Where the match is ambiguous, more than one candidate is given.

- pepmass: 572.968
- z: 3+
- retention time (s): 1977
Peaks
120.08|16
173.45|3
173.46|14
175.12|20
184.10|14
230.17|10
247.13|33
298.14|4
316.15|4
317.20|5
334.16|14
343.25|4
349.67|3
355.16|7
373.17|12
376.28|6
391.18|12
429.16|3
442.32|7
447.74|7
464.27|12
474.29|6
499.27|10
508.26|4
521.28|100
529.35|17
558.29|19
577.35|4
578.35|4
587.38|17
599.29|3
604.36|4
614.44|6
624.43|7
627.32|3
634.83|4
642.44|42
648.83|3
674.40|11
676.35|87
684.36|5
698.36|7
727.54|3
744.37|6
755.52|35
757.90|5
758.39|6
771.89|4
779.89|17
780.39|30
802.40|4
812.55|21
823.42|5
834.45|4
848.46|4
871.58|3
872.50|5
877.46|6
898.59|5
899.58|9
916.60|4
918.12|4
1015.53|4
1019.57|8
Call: not identified
Neutral mass: 1715.882 Da

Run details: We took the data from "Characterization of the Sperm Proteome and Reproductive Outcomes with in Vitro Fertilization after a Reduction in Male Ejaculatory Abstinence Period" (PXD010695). Sample from Homo sapiens. Sample details: material: sperm from semen; clinical group: normal. Enzyme: trypsin. Instrument used: Orbitrap Fusion. Fragmentation used: HCD.